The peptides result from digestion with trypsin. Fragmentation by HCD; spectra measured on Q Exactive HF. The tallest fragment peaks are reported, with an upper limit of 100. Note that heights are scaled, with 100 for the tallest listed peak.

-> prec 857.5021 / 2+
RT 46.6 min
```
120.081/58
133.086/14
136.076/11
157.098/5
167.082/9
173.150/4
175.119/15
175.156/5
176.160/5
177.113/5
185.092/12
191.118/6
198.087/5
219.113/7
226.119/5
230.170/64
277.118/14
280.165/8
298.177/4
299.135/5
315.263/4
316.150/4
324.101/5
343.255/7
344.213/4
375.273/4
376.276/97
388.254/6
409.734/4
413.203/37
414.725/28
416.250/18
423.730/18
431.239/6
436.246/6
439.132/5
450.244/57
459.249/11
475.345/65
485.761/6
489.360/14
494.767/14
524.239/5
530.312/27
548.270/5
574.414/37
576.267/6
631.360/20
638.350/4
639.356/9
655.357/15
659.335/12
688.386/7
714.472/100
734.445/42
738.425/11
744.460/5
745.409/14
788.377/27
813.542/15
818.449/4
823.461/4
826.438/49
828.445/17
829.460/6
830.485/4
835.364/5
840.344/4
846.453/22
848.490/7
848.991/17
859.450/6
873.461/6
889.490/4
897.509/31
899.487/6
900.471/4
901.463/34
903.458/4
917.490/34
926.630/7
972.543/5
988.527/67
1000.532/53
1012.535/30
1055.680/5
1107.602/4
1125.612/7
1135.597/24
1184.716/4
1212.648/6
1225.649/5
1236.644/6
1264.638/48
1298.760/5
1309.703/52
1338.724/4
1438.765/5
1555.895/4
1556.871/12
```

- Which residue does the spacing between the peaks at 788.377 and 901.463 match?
  Taking the difference yields 113.086, in agreement with leucine or isoleucine (L/I), residue mass 113.084.

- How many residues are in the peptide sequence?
  Residues: 10.

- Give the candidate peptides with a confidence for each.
  * (tmt)-WNEEIVPQIK(tmt) - 99%

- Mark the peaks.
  {"y1": 376.276, "y2": 489.360, "y4": 714.472, "y5": 813.542, "y6": 926.630, "y7": 1055.680, "y8": 1184.716, "y9": 1298.760, "b1": 416.250, "b3": 659.335, "b4": 788.377, "b5": 901.463, "b6": 1000.532, "b8": 1225.649, "b9": 1338.724, "a1": 388.254, "a6": 972.543, "prec-H2O 2+": 848.490, "prec-NH3 2+": 848.991, "tag ion": 230.170}

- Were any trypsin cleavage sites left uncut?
  Count: 0.